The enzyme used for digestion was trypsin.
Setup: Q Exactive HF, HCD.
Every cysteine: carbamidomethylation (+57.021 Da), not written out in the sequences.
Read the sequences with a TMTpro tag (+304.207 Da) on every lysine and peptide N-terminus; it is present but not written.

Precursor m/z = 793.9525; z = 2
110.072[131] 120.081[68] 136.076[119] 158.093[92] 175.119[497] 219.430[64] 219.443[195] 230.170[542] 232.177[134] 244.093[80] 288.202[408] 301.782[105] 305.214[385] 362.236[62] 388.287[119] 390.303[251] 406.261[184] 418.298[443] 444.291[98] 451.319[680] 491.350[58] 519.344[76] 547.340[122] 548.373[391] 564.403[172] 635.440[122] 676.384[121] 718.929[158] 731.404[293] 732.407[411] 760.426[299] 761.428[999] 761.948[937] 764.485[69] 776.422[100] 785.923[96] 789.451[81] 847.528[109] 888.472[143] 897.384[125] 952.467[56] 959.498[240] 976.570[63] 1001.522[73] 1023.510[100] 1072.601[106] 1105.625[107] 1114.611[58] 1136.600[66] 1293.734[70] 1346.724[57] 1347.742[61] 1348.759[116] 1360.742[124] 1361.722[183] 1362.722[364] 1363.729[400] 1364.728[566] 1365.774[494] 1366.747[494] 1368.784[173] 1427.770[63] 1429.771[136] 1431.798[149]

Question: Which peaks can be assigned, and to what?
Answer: 451.319: y1 +K, 564.403: y2 +I, 635.440: y3 +A, 764.485: y4 +E, 418.298: b1 +I, 547.340: b2 +E, 676.384: b3 +E, 952.467: b5 +M[Oxidation]E, 1023.510: b6 +A, 959.498: b6-CH4SO, 390.303: a1, 519.344: a2, 761.948: parent-CH4SO++, 305.214: cleaved tag

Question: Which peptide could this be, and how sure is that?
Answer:
1) IEEM[Oxidation]EAIK: secure, 99%

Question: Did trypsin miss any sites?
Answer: The peptide contains none.

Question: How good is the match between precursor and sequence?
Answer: The calculated m/z is 793.9514, so the error is +1.4 ppm.

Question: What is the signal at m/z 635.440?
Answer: m/z 635.440 = y3; the last 3 residues (AIK), charge 1+.